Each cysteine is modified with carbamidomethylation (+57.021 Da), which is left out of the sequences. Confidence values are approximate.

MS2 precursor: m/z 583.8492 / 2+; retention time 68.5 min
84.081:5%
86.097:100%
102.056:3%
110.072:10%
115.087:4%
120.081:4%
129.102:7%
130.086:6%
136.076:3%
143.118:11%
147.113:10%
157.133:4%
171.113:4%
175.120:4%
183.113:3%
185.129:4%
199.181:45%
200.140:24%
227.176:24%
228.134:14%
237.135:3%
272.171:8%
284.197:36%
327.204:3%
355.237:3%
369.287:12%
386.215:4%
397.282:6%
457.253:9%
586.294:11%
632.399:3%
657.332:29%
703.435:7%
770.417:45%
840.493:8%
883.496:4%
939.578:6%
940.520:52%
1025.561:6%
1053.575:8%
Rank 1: LLGILAEAGGPR (toss-up, 50%); else LLGLLAEAGGPR (toss-up, 50%)
The I/L forms fit the peaks equally well.
Fragment ions under the best match: y1 175.12; y2 272.17; y4 386.22; y5 457.25; y6 586.29; y7 657.33; y8 770.42; y9 883.50; y10 940.52; b2 227.18; b3 284.20; b4 397.28; a2 199.18; a4 369.29; internal-LG-CO 143.12; internal-LA-CO 157.13; internal-LG 171.11; internal-LA 185.13; internal-GILA 355.24; imm(L/I) 86.10; imm(E) 102.06

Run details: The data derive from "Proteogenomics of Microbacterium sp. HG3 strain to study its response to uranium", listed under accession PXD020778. Sampled organism(s): Microbacterium sp. The peptides result from digestion with trypsin. Spectra from Q Exactive HF.